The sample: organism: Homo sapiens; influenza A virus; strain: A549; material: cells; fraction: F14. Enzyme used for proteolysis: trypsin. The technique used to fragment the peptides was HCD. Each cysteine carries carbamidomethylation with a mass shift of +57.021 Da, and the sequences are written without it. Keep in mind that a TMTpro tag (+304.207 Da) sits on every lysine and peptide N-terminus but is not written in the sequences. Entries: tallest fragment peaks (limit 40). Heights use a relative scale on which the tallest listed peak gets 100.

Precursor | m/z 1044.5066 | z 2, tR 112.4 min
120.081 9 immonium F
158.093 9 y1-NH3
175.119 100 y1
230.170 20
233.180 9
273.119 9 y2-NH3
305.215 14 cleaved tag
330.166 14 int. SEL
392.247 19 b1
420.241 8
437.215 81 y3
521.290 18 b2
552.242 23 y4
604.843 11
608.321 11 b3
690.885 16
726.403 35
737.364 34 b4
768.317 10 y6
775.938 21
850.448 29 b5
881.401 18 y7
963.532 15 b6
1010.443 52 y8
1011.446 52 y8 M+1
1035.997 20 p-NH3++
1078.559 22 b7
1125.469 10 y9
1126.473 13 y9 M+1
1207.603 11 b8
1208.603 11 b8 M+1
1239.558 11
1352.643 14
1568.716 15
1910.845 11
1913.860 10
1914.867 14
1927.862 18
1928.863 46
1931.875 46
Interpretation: SESELIDELSEDFDR
Confidence: very high
PTMs: only the fixed ones
Chemical formula: C82[13C]7H139N19[15N]2O36
Monoisotopic mass: 2086.9867 Da
Intensity explained: 66%
Species: Homo sapiens
Measured neutral mass: 2086.999 Da
Stretches of unproven order: S10-E11, F13-D14